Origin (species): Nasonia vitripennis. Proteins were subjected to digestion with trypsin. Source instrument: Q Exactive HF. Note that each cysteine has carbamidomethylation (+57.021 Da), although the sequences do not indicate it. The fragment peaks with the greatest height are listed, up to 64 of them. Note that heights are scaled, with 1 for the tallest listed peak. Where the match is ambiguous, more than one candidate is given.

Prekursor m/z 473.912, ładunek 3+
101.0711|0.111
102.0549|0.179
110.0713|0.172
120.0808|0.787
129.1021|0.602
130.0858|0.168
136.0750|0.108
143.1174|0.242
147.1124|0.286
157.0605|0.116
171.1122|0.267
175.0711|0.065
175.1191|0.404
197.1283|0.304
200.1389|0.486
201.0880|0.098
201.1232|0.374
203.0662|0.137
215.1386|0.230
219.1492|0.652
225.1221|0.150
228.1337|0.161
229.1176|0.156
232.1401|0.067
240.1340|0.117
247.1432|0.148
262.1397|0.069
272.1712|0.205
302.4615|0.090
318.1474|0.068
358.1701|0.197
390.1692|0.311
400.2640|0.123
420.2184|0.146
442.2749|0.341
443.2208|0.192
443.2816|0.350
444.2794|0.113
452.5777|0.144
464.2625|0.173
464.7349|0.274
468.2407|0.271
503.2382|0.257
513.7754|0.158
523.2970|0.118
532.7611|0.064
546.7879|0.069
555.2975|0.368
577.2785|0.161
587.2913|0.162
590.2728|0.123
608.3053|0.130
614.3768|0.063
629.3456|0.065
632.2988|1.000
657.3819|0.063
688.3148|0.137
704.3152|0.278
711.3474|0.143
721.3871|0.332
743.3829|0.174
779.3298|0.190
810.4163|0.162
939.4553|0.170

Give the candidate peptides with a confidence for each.
FVM(ox)HTM(ox)QIKPR
Est. probability: 99%

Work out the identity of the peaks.
120.0808 [imm. F] | 219.1492 [a2] | 175.1191 [y1] | 555.2975 [y9-CH4SO²⁺] | 390.1692 [b6²⁺] | 468.2407 [precursor-NH3³⁺] | 272.1712 [y2] | 779.3298 [b6] | 110.0713 [imm. H] | 587.2913 [y9²⁺] | 513.7754 [y8²⁺] | 247.1432 [b2] | 452.5777 [precursor-CH4SO³⁺] | 400.2640 [y3] | 101.0711 [imm. Q]

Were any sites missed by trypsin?
None present.

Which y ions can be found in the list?
y1, y2, y3, y8 and y9.

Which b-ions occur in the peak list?
b2 and b6.